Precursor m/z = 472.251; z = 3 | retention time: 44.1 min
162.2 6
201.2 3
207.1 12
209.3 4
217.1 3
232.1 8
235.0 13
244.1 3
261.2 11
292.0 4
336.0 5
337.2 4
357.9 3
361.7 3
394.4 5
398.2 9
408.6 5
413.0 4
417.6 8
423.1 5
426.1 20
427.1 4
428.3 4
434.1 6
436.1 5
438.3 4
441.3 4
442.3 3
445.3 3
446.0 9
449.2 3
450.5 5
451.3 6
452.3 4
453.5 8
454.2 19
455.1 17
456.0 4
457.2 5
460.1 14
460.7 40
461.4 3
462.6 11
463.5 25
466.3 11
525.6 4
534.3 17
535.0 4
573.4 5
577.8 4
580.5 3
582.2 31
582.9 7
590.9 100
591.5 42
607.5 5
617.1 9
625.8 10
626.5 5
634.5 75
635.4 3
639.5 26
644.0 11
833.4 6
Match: FSLDKNQLAHNK (prob. 99%)
Modifications: none
Calculated monoisotopic mass: 1413.7365 Da
Explained intensity: 41%
Bond coverage: 7 of 11
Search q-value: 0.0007
Protein: Short transient receptor potential channel 6 (Trpc6, Q61143)
Protein positions: 821-832
Taxon: Mus musculus
Order not shown by the fragments: D4-K5, N6-Q7, L8-A9, N11-K12
Marked peaks: 207.1: a2+; 217.1: b2-H2O+; 235.0: b2+; 261.2: y2+; 398.2: y3+; 413.0: y7++; 466.3: precursor-H2O+++; 534.3: y9++; 573.4: b5-H2O+; 582.2: y5+; 590.9: y10++; 634.5: y11++; 833.4: b7+

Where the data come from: The study's record names Mus musculus and Rattus norvegicus. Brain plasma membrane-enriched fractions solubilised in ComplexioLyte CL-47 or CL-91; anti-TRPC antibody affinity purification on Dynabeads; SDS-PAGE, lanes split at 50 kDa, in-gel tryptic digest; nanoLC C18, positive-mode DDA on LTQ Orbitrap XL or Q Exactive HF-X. Recorded for this sample: material: brain plasma membrane-enriched fraction; genotype: wild type; extract: solubilised in ComplexioLyte CL-91. The protein sample was treated with trypsin for digestion. Expect fragment mass errors of up to 0.5 m/z.